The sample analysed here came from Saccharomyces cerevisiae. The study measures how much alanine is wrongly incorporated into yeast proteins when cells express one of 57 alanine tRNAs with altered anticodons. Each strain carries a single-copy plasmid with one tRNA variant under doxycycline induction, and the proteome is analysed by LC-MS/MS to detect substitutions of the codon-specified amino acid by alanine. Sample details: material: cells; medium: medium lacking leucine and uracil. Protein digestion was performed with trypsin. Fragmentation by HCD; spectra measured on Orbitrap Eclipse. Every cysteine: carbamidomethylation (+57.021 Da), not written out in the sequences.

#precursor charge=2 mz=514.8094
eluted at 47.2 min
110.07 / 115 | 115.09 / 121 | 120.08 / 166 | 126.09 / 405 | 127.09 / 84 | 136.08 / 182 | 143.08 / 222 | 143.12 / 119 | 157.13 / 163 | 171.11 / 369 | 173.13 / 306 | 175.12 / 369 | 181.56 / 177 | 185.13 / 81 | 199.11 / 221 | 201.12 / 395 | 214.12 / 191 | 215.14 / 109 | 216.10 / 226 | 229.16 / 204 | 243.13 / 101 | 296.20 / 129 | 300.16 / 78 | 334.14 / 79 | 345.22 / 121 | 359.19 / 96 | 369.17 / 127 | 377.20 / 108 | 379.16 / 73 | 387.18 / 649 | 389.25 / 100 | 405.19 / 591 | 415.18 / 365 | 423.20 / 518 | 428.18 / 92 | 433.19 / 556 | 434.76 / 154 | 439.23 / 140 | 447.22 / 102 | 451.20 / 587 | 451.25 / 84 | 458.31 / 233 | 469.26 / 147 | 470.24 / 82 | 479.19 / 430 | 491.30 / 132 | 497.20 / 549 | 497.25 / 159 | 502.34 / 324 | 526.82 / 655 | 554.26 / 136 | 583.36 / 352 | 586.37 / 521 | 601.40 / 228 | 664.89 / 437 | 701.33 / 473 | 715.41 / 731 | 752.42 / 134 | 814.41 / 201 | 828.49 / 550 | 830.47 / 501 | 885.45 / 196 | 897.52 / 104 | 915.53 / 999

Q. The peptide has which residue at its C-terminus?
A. R = arginine.

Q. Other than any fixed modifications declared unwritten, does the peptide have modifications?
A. Yes (acetylation on K7).

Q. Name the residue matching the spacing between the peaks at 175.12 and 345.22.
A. Between the peaks lies a gap of 170.10, matching lysine (K) with acetylation, for which the residue mass is 170.11.

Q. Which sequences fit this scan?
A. ISLEQIK[+42.0106]R
How sure: high, 99%

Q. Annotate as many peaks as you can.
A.
K(ac)-NH3 immonium	126.09
K(ac) immonium	143.12
a2	173.13
y1	175.12
b2	201.12
b3-H2O	296.20
y2	345.22
y3	458.31
y4	586.37
y5	715.41
y6	828.49
y7-H2O	897.52
y7	915.53